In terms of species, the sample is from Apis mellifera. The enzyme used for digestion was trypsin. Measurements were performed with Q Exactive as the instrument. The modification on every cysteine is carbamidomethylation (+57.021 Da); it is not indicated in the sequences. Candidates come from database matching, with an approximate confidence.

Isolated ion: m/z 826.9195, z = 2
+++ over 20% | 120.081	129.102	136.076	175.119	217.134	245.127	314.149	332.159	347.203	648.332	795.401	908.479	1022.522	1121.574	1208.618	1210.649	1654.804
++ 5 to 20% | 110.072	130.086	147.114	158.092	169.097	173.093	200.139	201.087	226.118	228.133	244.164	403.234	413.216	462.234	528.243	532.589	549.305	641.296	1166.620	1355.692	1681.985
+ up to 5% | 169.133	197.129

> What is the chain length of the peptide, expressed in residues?
A total of 15 residues.

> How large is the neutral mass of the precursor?
By the relation M = (m/z − 1.00728) × 2, M is 1651.824 Da.

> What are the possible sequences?
AEPFSVNLFSVDATR
P(correct): 0.99

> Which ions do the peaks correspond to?
120.081: Imm-F
158.092: y1-NH3
173.093: a2
175.119: y1
200.139: internal NL-CO
201.087: b2
217.134: internal PF-CO
228.133: internal NL
245.127: internal PF
314.149: internal PFS-H2O
332.159: internal PFS
347.203: y3
462.234: y4
648.332: y6
795.401: y7
908.479: y8
1022.522: y9
1121.574: y10
1208.618: y11
1355.692: y12